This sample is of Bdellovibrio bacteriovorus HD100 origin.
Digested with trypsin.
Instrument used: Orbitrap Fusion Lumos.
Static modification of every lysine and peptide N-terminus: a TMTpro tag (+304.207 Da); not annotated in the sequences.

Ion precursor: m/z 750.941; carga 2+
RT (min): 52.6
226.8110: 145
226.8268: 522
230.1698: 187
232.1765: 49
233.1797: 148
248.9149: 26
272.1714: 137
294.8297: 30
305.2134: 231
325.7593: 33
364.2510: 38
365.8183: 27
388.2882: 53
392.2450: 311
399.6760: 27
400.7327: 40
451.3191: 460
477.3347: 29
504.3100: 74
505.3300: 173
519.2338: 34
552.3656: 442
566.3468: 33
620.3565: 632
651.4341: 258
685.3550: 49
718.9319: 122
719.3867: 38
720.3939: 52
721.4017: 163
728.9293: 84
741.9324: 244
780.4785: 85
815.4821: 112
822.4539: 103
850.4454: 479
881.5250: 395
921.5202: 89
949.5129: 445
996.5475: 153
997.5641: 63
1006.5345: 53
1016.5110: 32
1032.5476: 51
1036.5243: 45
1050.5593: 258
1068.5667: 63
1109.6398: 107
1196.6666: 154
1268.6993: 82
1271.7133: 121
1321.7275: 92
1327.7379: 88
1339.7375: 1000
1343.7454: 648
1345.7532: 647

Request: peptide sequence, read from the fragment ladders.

The 2+ precursor ion, m/z 750.941, has neutral mass 1499.867 Da.

Series: y; read from: C-terminus; start: water plus a proton (19.018):
y1 451.3191: +432.3013 = K(+304.21)
y2 552.3656: +101.0465 = T
y3 651.4341: +99.0685 = V
y4 780.4785: +129.0444 = E
y5 881.5250: +101.0465 = T
y6 996.5475: +115.0225 = D
y7 1109.6398: +113.0923 = L/I
Subtract the last y ion from the whole peptide (MH+): 391.23 = S with the terminal +304.21

b ladder, starting at 1.007 for a proton, read from the N-terminus:
b1 392.2450: +391.2377 = S with the terminal +304.21
b2 505.3300: +113.0850 = L/I
b3 620.3565: +115.0265 = D
b4 721.4017: +101.0452 = T
b5 850.4454: +129.0437 = E
b6 949.5129: +99.0675 = V
b7 1050.5593: +101.0464 = T
Difference between MH+ less water and the last b ion: 432.30 = K(+304.21)

So the match is SLDTEVTK, and its mass works out to 1499.869 Da. The ladders do not distinguish L from I.

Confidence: 0.99
Peak labels: 305.2134 (whole tag); 364.2510 (a1); 392.2450 (b1); 451.3191 (y1); 477.3347 (a2); 505.3300 (b2); 552.3656 (y2); 620.3565 (b3); 651.4341 (y3); 721.4017 (b4); 741.9324 (precursor-H2O++); 780.4785 (y4); 822.4539 (a5); 850.4454 (b5); 881.5250 (y5); 921.5202 (a6); 949.5129 (b6); 996.5475 (y6); 1032.5476 (b7-H2O); 1050.5593 (b7); 1109.6398 (y7)